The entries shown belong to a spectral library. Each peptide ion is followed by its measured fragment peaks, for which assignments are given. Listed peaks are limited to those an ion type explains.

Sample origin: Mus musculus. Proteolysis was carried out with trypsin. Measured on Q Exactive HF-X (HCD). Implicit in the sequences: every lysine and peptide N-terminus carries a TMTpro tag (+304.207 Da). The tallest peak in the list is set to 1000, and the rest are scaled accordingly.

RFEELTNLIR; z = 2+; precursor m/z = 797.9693
120.081 [683] "Imm-F", 158.093 [90] "y1-NH3", 175.119 [789] "y1"
305.214 [138] "intact tag", 461.317 [96] "b1", 597.827 [498] "b7++"
654.369 [287] "b8++", 729.463 [142] "y6", 788.963 [114] "p-H2O++"
789.454 [1000] "p-NH3++", 849.444 [81] "b4-NH3", 858.507 [112] "y7"
866.471 [94] "b4", 1134.617 [186] "y9", 1194.647 [161] "b7"
1279.736 [172] "a8", 1307.732 [133] "b8"
Match probability: 99%

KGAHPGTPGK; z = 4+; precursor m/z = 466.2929
110.072 [455] "Imm-H", 155.082 [372] "internal PG", 238.119 [156] "internal PGT-H2O"
256.130 [137] "internal PGT", 303.201 [475] "y3++", 305.215 [58] "intact tag"
334.883 [104] "b4+++", 344.720 [93] "y4-H2O++", 386.242 [70] "b6+++"
397.773 [73] "b2++", 421.754 [51] "y6-H2O++", 433.292 [578] "b3++"
451.321 [222] "y1", 501.822 [1000] "b4++", 508.343 [647] "y2"
605.396 [705] "y3", 706.442 [66] "y4", 763.467 [46] "y5"
Match probability: 99%

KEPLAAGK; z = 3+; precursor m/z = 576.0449
305.217 [807] "intact tag", 433.788 [283] "b2++", 451.324 [1000] "y1"
508.347 [309] "y2", 574.378 [176] "b5++", 579.389 [421] "y3"
650.424 [180] "y4", 860.561 [431] "y6", 989.613 [308] "y7"
Match probability: 99%